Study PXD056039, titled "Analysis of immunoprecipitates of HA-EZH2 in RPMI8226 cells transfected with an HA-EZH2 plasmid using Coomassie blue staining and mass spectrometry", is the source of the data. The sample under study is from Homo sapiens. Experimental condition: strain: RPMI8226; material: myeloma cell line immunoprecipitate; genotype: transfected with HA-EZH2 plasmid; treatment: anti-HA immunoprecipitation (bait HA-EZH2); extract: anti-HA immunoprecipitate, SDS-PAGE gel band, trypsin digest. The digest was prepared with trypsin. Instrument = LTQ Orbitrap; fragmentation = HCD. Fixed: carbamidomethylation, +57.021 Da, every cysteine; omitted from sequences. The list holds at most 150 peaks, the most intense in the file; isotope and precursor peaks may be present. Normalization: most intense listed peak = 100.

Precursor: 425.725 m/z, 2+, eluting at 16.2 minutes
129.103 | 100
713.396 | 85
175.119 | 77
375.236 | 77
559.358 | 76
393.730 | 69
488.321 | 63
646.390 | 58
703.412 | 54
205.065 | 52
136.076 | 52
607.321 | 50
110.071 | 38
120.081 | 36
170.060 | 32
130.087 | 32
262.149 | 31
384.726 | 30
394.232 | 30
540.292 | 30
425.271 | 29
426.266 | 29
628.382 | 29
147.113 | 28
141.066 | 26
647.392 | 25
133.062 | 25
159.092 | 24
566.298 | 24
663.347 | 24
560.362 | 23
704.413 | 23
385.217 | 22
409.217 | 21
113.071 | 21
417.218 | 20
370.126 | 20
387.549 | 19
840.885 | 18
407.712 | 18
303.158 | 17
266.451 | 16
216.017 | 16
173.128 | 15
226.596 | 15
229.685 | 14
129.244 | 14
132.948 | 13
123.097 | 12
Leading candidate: M[Oxidation]GSALLSR, 0.99
Mods: oxidation on M1
Chemical formula: C34H63N11O12S
Monoisotopic mass: 849.4378 Da
Organism: Homo sapiens
Observed mass: 849.435 Da
Residues the ladder does not order: none
Fragment annotation:
- b2-CH4SO, 141.066
- y1, 175.119
- b2, 205.065
- y2, 262.149
- y3, 375.236
- precursor-CH4SO++, 393.730
- precursor-CH4SO++ isotope, 394.232
- precursor-NH3++, 417.218
- y4, 488.321
- y5, 559.358
- y5 isotope, 560.362
- y6-H2O, 628.382
- y6, 646.390
- y6 isotope, 647.392
- y7, 703.412
- y7 isotope, 704.413